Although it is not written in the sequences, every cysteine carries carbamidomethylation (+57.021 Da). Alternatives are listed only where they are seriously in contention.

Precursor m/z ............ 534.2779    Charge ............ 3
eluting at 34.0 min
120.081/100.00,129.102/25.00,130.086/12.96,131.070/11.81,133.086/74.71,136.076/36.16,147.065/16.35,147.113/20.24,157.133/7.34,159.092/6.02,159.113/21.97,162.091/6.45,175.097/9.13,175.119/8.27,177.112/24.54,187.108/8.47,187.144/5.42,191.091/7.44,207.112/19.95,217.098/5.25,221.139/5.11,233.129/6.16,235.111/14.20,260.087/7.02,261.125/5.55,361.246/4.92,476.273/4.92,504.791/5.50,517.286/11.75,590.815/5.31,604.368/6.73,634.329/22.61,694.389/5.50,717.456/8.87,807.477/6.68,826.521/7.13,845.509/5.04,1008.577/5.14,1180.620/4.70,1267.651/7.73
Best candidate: FSVSGDYQLKDTLK [99%]
PTMs: none
Molecular formula: C72H113N17O24
Monoisotopic mass: 1599.8144 Da
Mass error: -1.6 ppm
Cleavages seen: 10 of 13
Observed mass: 1599.812 Da
Order taken from the database: F1-S2, G5-D6, T12-L13
What each peak is: 120.081: imm(F); 129.102: y1-18; 130.086: y1-17; 136.076: imm(Y); 147.113: y1; 159.113: int SV-28; 187.108: int SV; 207.112: a2; 217.098: b2-18; 235.111: b2; 260.087: int SGD; 361.246: y3; 476.273: y4; 504.791: y8(2+); 590.815: y10(2+); 604.368: y5; 634.329: y11(2+); 717.456: y6; 845.509: y7; 1008.577: y8; 1180.620: y10; 1267.651: y11

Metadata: Enzymatic digestion was performed using trypsin. Measured on Q Exactive HF (HCD).